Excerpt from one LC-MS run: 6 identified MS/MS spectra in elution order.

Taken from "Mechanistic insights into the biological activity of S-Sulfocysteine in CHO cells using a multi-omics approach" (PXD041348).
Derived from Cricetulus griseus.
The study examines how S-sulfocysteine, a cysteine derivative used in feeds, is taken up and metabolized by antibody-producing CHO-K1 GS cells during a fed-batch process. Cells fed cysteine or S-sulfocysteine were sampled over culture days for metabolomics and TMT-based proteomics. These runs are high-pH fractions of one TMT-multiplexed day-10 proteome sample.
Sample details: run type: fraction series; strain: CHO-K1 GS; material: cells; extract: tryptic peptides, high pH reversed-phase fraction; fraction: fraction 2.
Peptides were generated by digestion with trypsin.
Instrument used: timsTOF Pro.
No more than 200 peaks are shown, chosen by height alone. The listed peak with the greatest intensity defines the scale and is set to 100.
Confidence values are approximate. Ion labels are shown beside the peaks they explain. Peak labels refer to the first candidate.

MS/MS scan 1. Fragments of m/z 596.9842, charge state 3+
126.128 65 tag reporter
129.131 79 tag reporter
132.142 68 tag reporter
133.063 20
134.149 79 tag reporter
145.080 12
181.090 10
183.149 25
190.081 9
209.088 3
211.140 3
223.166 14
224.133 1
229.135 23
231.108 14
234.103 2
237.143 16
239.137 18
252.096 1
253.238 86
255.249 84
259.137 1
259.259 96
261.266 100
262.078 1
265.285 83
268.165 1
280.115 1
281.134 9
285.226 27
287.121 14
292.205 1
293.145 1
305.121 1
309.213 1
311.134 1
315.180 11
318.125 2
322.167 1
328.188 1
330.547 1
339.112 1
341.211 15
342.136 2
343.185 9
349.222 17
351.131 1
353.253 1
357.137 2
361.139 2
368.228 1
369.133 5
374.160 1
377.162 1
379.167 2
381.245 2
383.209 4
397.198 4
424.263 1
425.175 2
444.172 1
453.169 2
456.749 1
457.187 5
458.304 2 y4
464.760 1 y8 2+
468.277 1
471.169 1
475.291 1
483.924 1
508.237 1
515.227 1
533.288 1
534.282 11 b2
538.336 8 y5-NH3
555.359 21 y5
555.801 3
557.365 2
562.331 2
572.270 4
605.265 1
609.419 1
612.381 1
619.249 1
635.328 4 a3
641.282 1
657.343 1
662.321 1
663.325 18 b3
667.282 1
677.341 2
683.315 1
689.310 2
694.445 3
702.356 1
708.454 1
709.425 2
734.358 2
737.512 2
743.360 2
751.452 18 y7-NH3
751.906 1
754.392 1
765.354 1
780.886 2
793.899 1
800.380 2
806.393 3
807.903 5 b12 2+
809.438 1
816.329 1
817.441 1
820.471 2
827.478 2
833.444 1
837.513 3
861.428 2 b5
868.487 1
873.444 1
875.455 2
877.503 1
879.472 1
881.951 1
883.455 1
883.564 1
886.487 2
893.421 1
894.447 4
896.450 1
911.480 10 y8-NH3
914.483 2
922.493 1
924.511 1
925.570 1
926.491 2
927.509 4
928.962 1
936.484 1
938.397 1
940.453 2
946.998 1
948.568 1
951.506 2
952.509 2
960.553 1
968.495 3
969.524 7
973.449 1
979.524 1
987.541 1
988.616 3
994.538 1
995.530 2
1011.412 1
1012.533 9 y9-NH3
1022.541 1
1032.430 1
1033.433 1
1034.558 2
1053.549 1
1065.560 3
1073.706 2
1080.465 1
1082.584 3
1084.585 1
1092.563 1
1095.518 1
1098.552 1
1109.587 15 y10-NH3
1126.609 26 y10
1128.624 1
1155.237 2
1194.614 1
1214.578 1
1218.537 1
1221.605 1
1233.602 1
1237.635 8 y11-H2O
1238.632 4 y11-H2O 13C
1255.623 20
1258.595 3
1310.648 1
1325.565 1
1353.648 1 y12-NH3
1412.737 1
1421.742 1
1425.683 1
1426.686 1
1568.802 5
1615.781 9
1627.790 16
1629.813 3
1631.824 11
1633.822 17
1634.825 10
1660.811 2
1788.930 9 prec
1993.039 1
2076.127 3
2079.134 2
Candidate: (tmtpro)-NDEPTC(cam)GRPLGIR
How sure: 0.99
Source protein: Adipocyte plasma membrane-associated protein (Apmap, G3H6Z8)
Position in protein: 143-155
Species: Cricetulus griseus
Order not fixed by the main ion series: N1-D2, P4-T5, C6-R8, L10-I12

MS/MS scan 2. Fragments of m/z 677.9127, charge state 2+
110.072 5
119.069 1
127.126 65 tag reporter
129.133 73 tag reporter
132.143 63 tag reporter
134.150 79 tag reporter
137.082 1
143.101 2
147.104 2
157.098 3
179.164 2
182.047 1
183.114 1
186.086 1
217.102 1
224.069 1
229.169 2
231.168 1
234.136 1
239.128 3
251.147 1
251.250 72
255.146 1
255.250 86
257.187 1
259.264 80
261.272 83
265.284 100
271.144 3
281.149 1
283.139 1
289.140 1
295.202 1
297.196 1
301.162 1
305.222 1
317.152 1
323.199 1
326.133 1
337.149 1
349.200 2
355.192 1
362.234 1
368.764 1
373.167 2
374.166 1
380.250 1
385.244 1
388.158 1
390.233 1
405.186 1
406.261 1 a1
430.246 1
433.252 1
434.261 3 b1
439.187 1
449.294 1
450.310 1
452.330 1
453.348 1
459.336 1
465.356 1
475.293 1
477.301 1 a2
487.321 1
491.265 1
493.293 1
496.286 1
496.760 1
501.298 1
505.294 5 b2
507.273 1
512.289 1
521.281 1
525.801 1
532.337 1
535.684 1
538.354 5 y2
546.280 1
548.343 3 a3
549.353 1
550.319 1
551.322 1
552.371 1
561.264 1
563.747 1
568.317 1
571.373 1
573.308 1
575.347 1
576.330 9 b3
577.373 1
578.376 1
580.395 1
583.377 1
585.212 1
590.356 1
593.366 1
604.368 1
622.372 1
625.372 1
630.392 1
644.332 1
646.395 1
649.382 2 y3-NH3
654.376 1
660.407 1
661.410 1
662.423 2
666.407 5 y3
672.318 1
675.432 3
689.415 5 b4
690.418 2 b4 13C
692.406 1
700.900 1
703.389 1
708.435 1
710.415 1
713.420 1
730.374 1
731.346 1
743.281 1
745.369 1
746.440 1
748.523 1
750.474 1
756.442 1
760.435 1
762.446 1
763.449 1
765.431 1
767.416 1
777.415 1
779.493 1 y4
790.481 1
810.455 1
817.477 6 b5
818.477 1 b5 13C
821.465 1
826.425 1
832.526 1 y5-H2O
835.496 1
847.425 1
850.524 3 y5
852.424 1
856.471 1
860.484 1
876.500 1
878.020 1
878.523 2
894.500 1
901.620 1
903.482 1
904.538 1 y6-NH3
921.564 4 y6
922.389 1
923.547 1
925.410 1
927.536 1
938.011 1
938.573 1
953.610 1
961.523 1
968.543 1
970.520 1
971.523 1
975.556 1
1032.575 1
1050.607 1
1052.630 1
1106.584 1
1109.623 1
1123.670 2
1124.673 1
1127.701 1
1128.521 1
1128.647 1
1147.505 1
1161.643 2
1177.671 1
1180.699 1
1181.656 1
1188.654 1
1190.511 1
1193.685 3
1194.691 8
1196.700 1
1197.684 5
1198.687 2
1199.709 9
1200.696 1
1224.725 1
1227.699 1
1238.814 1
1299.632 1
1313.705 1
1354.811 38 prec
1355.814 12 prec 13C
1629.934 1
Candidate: (tmtpro)-EAALQSK(tmtpro)
How sure: 0.90
Order not fixed by the main ion series: S6-K7

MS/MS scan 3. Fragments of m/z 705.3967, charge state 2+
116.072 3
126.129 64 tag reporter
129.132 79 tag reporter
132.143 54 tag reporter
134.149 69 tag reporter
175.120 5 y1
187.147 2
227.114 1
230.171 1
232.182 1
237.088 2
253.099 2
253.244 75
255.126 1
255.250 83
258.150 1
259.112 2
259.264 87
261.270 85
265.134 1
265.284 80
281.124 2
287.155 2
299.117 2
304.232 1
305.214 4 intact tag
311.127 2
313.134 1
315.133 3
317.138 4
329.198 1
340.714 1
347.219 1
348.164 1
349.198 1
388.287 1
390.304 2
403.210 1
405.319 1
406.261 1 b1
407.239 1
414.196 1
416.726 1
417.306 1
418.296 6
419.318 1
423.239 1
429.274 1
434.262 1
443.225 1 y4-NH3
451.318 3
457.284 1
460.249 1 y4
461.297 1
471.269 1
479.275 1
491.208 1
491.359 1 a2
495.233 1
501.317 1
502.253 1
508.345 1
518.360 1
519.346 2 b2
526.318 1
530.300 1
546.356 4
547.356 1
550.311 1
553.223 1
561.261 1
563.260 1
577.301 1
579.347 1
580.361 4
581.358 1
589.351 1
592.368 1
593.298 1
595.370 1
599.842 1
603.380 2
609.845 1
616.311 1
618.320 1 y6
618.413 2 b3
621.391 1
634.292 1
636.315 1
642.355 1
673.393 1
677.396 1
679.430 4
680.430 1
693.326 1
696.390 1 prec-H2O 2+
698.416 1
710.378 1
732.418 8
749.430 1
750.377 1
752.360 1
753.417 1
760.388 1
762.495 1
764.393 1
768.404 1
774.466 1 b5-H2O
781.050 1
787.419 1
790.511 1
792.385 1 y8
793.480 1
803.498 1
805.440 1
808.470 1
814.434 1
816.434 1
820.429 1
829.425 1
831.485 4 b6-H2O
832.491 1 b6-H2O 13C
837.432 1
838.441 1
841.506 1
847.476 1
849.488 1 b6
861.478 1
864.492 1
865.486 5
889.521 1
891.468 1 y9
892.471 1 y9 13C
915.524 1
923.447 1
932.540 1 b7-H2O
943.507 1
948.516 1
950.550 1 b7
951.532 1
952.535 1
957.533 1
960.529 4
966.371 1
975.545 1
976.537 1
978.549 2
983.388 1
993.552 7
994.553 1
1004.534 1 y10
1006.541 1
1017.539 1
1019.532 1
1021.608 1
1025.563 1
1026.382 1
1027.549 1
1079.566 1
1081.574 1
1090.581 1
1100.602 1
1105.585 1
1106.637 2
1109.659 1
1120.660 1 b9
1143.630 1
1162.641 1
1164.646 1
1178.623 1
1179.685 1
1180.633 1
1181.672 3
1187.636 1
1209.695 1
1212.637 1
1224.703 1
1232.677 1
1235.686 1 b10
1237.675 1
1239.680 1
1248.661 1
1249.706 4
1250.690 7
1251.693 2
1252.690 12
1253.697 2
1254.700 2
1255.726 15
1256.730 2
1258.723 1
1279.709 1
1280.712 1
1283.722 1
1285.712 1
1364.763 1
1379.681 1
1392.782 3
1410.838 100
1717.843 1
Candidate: (tmtpro)-TIVSSGTLGDR
How sure: 0.90
Source protein: CCAAT/enhancer-binding protein zeta (Cebpz, G3HX93)
Position in protein: 236-246
Species: Cricetulus griseus
Order not fixed by the main ion series: L8-G9
Further peaks fit a co-eluting peptide: (tmtpro)-LQGEVEK(tmtpro) (2+, m/z 705.93): y1 451.318, b2 546.356, y2 580.361, b3 603.380, y3 679.430, b4 732.418, y4 808.470, b6 960.529, y6 993.552

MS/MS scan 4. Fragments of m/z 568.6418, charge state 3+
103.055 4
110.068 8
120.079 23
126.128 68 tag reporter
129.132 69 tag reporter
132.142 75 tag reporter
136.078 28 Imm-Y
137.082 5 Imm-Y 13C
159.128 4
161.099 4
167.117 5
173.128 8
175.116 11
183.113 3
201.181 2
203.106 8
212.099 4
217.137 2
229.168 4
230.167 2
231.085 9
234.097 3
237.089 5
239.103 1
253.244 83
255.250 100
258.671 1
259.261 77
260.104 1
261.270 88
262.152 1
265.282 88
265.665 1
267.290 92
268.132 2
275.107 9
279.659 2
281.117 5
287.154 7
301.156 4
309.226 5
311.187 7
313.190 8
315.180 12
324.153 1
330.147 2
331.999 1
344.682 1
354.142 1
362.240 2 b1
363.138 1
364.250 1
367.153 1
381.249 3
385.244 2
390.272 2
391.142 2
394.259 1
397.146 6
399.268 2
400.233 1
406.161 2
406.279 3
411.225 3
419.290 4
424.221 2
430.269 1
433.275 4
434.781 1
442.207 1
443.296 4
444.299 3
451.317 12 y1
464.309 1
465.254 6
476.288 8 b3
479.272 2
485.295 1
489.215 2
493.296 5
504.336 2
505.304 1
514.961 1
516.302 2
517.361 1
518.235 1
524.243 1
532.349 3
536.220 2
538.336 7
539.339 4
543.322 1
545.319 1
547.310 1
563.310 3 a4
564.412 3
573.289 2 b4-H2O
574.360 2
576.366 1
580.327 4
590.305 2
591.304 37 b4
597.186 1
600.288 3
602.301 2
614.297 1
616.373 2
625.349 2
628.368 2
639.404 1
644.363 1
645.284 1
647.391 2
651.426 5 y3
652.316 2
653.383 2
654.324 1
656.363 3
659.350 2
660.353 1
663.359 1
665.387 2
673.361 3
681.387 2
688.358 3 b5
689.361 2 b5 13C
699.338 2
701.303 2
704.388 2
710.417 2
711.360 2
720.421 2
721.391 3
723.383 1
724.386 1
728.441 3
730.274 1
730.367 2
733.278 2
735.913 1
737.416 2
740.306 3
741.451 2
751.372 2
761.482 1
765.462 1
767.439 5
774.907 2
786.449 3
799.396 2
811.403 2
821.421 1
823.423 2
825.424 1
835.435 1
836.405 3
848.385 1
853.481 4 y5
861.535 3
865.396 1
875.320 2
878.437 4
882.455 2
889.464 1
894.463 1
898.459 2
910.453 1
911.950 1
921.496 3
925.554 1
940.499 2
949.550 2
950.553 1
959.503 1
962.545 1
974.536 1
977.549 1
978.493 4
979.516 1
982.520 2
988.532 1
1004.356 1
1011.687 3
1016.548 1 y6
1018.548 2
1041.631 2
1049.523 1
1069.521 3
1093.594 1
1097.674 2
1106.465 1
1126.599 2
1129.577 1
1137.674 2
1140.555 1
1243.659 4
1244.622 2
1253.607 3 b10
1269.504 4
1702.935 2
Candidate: (tmtpro)-GGGDPYSDLSK(tmtpro)
How sure: 0.90
Order not fixed by the main ion series: S7-D8, L9-S10

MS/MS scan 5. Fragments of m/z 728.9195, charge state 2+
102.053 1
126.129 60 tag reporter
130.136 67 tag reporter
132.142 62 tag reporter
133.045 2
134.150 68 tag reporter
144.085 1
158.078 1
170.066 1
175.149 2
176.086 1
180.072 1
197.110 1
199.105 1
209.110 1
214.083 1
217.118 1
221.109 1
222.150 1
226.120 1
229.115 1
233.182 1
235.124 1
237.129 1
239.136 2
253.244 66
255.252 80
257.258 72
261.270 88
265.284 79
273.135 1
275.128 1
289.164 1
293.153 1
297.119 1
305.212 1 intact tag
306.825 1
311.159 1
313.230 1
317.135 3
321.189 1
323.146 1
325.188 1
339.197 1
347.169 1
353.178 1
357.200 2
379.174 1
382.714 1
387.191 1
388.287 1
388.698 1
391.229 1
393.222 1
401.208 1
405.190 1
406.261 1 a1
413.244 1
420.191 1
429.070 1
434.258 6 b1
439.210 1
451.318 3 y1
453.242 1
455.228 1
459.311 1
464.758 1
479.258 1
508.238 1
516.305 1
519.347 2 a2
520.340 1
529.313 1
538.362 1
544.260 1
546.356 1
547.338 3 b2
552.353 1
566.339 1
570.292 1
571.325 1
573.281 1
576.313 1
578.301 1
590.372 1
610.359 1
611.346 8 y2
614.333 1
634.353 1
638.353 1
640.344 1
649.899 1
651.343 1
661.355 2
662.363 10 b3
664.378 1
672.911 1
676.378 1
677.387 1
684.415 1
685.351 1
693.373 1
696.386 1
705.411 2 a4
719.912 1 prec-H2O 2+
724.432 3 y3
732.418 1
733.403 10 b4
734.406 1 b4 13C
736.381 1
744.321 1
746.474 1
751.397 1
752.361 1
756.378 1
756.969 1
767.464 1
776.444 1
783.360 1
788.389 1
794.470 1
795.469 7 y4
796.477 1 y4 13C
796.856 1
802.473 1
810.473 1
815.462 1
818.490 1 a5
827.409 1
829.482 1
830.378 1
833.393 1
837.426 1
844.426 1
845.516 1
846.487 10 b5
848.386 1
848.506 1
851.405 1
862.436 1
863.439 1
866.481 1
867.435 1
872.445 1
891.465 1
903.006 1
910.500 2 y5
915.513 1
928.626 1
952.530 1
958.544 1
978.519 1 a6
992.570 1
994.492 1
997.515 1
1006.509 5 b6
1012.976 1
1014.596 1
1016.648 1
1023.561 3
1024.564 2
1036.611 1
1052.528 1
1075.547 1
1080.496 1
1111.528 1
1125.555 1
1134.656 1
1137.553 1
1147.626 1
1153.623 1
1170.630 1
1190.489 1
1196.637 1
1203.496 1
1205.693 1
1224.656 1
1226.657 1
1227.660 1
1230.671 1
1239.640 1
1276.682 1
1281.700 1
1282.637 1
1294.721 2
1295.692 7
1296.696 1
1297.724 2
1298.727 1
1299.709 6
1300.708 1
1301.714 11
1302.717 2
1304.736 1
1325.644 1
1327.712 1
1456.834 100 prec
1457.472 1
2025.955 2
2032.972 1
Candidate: (tmtpro)-EIDAIC(cam)K(tmtpro)
How sure: 0.85
Order not fixed by the main ion series: none

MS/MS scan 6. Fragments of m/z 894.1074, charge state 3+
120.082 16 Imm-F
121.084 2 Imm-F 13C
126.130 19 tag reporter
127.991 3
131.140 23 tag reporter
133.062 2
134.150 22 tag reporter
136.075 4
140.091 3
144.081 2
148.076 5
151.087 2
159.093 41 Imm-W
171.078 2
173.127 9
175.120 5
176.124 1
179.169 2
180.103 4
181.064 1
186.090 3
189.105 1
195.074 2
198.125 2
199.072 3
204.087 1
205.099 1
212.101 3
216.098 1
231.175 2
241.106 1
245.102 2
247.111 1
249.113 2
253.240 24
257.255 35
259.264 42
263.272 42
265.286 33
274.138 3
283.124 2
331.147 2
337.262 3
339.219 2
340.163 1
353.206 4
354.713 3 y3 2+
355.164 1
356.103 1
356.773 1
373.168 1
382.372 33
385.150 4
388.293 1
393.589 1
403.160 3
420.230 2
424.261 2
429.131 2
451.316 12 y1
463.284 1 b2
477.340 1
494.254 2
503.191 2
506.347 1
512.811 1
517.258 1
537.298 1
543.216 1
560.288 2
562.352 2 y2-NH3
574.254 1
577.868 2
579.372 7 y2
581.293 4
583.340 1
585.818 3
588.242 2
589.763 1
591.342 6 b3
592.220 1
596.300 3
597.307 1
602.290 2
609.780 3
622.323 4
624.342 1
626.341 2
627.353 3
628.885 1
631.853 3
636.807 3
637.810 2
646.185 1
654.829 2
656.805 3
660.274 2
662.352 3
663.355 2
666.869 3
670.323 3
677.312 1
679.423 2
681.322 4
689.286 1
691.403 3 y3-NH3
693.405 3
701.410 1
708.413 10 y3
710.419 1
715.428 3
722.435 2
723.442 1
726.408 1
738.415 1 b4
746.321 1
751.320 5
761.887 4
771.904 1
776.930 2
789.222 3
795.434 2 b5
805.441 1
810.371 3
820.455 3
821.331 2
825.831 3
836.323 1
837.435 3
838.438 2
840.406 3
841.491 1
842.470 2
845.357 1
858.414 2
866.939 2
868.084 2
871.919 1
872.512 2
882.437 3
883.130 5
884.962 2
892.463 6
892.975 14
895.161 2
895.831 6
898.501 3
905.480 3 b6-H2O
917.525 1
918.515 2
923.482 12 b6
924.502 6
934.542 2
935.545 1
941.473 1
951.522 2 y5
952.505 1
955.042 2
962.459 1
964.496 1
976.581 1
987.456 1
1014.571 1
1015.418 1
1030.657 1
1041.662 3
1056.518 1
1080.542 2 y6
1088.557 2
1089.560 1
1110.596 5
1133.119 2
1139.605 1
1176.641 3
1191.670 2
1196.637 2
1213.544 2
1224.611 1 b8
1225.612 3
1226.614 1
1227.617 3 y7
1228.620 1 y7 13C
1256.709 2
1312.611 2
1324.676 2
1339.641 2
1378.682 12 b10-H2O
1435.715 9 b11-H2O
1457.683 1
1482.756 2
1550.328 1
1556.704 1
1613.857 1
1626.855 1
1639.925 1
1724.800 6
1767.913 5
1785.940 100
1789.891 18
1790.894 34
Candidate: (tmtpro)-GTQFGQWDTAGFENEEQK(tmtpro)
How sure: 0.90
Order not fixed by the main ion series: G1-T2, W7-D8, T9-G11, N14-E15